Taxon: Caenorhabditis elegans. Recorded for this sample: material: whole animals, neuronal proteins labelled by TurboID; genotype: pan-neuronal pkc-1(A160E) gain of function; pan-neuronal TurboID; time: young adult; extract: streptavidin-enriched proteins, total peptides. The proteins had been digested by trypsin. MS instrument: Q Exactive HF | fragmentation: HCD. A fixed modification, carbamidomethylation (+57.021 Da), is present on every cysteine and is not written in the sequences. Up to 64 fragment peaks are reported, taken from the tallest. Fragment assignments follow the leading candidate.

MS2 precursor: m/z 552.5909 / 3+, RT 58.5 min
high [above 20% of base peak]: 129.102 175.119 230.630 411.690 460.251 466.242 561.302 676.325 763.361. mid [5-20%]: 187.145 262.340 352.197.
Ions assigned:
175.119 y1 +R
460.251 y4 +PTS
230.630 y4++
561.302 y5 +T
676.325 y6 +D
763.361 y7 +S
352.197 b3 +TIH
466.242 b4 +N
411.690 b8++
187.145 a2
Peptide matches: {"TIHNPGSDASDTPTSR": "99%"}
Modified residues: none
Calculated mass: 1654.7547 Da
Error: -2.3 ppm
Intensity explained: 88%
Bonds covered: 8 of 15
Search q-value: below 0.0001
From protein: MAP kinase-activating death domain protein (aex-3, O02626)
Position in protein: 674-689
Taxon: Caenorhabditis elegans
Measured neutral mass: 1654.751 Da
Residues the ladder does not order: T1-H3, P5-D8, P13-S15